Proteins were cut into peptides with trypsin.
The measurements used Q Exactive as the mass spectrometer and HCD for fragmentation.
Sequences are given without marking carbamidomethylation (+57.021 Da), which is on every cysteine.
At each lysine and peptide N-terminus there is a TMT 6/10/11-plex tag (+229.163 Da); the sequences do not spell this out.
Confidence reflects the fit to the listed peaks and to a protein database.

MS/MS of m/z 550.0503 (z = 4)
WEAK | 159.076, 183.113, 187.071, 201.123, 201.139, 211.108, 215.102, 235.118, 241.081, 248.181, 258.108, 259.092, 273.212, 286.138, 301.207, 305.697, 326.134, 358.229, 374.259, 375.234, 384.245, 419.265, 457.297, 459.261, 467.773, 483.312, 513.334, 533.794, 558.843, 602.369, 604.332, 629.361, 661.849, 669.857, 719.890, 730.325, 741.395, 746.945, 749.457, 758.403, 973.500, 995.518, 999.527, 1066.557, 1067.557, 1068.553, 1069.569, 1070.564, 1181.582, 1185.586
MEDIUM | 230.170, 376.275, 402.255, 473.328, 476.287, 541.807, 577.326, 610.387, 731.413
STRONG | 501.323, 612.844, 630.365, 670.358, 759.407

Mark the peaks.
y1 +K = 376.28; y2 +H = 513.33; y3 +P = 610.39; y3++ = 305.70; y5++ +AR = 419.27; y6++ +N = 476.29; y7++ +M = 541.81; y8++ +A = 577.33; y9++ +A = 612.84; y10++ +D = 670.36; y11++ +V = 719.89; b1 +A = 301.21; b2 +T = 402.26; b3 +V = 501.32; b4 +E = 630.37; b5 +E = 759.41; b7 +VD = 973.50; y4-NH3 = 749.46; y4-NH3++ = 375.23; y6-NH3++ = 467.77; y9-NH3++ = 604.33; y10-NH3++ = 661.85; b2-H2O = 384.25; b3-H2O = 483.31; b5-H2O = 741.40; a1 = 273.21; a2 = 374.26; a3 = 473.33; a4 = 602.37; a5 = 731.41; int. DA-CO = 159.08; int. TV-H2O = 183.11; int. DA = 187.07; int. TV = 201.12; int. VD = 215.10; int. PH = 235.12; int. EE-H2O = 241.08; int. DAA = 258.11; int. EE = 259.09; int. VDA = 286.14; tag ion = 230.17

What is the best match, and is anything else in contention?
- ATVEEVDAAMNARPHK [0.99]